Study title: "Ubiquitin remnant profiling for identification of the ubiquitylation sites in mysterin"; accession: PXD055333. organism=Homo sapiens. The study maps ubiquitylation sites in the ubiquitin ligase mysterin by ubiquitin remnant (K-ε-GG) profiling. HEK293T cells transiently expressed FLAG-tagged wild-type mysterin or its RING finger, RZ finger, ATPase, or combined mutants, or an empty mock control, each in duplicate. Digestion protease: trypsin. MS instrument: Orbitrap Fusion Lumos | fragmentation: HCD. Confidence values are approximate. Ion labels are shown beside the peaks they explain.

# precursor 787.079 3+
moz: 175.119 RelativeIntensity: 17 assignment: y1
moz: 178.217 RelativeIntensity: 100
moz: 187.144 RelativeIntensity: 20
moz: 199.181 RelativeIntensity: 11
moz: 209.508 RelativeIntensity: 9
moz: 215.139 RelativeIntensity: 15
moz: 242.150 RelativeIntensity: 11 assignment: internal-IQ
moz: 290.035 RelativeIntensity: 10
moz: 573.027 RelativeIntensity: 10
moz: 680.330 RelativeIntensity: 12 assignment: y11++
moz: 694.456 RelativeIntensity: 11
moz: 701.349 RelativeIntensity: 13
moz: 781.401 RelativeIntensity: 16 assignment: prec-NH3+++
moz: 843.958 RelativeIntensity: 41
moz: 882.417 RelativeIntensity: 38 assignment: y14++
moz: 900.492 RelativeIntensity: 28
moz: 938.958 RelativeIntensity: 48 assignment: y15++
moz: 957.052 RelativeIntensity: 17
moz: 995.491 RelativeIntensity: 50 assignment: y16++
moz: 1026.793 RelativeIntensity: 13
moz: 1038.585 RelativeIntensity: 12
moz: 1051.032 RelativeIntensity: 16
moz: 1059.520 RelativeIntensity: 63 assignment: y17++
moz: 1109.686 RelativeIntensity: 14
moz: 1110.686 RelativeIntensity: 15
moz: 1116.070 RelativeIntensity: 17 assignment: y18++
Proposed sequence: KIQLLC(+57.02)LMEMTFTRPANHR
Match confidence: 0.90
Molecular formula: C102H171N31O27S3 | Matched intensity: 43% | Protein match: 26S proteasome non-ATPase regulatory subunit 13 (PSMD13, Q9UNM6) | Taxon: Homo sapiens | Precursor neutral mass: 2358.215 Da | Residues the ladder does not order: C6-M8, E9-H18